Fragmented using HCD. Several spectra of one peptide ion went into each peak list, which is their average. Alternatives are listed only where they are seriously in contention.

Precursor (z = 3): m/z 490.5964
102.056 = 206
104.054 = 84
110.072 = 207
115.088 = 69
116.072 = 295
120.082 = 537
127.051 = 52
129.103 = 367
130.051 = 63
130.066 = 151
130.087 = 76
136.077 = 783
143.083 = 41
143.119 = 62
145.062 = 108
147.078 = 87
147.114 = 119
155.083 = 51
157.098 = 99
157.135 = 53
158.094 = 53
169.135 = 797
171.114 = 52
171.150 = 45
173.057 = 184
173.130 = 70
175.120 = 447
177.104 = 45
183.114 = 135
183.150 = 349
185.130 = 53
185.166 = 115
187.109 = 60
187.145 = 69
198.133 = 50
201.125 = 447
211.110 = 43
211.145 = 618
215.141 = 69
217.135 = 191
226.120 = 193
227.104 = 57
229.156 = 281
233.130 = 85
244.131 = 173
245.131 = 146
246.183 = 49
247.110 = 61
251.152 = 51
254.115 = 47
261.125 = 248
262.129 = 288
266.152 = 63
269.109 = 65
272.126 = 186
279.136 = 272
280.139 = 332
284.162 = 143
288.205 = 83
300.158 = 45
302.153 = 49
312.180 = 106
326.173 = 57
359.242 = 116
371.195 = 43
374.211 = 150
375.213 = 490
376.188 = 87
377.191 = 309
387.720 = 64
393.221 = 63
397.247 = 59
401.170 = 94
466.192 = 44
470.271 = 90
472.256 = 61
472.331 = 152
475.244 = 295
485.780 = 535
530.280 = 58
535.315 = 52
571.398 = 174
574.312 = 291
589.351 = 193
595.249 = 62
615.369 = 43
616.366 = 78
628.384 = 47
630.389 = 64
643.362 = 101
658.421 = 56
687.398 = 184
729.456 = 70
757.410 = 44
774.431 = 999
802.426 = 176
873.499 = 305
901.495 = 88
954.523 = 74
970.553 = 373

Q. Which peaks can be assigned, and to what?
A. 175.120 y1 +R, 312.180 y2 +H, 475.244 y3 +Y, 574.312 y4 +V, 687.398 y5 +L, 774.431 y6 +S, 387.720 y6++, 873.499 y7 +V, 970.553 y8 +P, 485.780 y8++, 535.315 y9++ +V, 173.057 b2 +DG, 272.126 b3 +V, 401.170 b4 +E, 158.094 y1-NH3, 757.410 y6-NH3, 254.115 b3-H2O, 145.062 a2, 244.131 a3, 266.152 int(PVS-H2O), 284.162 int(PVS), 326.173 int(EVP), 397.247 int(PVSL), 102.056 E immonium, 110.072 H immonium, 136.077 Y immonium

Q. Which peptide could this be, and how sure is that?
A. DGVEVPVSLVYHR
Chance of being right: 99%

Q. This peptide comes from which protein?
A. Protease 2 (ptrB, P24555), residues 425 to 437.

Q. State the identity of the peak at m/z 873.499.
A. Peak m/z 873.499 -> y7: the last 7 residues (VSLVYHR), charge 1+.

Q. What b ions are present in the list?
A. b2, b3 and b4.

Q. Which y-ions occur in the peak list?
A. y1, y2, y3, y4, y5, y6, y7, y8 and y9.